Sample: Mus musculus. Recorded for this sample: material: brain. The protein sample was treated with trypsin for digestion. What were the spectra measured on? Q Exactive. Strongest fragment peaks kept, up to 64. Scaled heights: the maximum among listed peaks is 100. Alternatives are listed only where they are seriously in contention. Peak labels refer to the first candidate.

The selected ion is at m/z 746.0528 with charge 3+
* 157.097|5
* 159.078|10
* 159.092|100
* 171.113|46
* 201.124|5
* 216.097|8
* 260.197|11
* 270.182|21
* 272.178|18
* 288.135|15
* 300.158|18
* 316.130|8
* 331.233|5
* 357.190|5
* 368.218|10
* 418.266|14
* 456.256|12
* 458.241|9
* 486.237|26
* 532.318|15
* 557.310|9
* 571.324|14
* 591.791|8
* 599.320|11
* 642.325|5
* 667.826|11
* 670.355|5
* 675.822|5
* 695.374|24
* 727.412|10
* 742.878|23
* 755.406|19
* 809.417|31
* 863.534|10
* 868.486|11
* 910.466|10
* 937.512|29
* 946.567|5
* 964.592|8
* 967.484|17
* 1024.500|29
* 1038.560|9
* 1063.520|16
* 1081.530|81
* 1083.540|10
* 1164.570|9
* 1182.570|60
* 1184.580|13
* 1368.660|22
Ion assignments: 157.097: int. GV; 159.078: int. TG; 159.092: imm(W); 171.113: b2; 201.124: y4-NH3^2; 216.097: int. TN; 260.197: y2; 270.182: int. LGV; 288.135: int. WT; 300.158: b3; 316.130: int. EW; 331.233: y3; 357.190: int. WLG; 418.266: y4; 458.241: a4; 486.237: b4; 532.318: y5; 571.324: a5; 591.791: y12^2; 599.320: b5; 675.822: y13-H2O^2; 695.374: y6; 727.412: a7; 755.406: b7; 809.417: y7; 868.486: b8; 910.466: y8; 967.484: y9; 1024.500: y10; 1063.520: y11-H2O; 1081.530: y11; 1164.570: y12-H2O; 1182.570: y12; 1368.660: y13
Sequence: GLEWLGVIWTGGGTNYNSALK
P(correct): 99%
Other candidates: none found
Molecular formula: C103H154N26O30
Monoisotopic mass: 2235.1324 Da
Mass error: +1.9 ppm
Matched intensity: 80%
Measured neutral mass: 2235.137 Da